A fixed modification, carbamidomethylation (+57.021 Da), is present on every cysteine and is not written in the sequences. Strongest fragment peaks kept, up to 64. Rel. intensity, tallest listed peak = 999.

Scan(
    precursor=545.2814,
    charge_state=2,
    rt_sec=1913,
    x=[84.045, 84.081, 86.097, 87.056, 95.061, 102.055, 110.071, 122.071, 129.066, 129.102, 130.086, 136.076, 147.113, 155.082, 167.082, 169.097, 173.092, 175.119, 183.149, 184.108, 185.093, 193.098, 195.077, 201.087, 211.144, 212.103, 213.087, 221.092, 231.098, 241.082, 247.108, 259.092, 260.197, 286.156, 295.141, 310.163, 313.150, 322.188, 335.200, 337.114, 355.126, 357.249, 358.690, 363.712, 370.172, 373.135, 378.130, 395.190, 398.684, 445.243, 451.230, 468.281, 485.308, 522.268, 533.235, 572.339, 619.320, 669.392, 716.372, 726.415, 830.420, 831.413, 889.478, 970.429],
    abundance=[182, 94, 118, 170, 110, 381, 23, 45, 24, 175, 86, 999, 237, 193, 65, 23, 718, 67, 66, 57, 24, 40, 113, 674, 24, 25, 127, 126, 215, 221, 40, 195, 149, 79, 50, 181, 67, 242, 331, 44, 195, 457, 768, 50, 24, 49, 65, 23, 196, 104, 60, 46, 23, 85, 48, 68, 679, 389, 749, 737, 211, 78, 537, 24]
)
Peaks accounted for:
84.045,immonium E-H2O
84.081,immonium K-NH3
86.097,immonium L/I
102.055,immonium E
129.102,y1-H2O+
130.086,y1-NH3+
136.076,immonium Y
147.113,y1+
155.082,internal GP
167.082,internal PS-H2O
173.092,a2+
183.149,internal PL-CO
185.093,internal PS
193.098,internal YG-CO
201.087,b2+
211.144,internal PL
221.092,internal YG
260.197,y2+
295.141,internal PSQ-H2O
313.150,internal PSQ
335.200,y6++
357.249,y3+
363.712,y7++
370.172,internal GPSQ
445.243,y8++
468.281,y4-NH3+
485.308,y4+
572.339,y5+
669.392,y6+
726.415,y7+
889.478,y8+
Peptide candidates:
  AEYGPSQPLK | near certain, 99%
Elemental formula: C49H76N12O16; Calculated mass: 1088.5502 Da; Matched intensity: 58%; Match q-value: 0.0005; Precursor neutral mass: 1088.548 Da
Further peaks fit a co-eluting peptide: EENPPAEFR, 2+, precursor 544.75. Ions: y1+ 175.119, b2+ 259.092, y2+ 322.188, b3+ 373.135, y3+ 451.230, y4+ 522.268, y5+ 619.320, y6+ 716.372, y7+ 830.420

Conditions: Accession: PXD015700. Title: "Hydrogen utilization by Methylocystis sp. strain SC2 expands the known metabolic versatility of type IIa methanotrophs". The sample comes from Methylocystis hydrogenophila. Experimental condition: strain: SC2; material: cells. Digestion was done with trypsin. These spectra were measured on Q Exactive.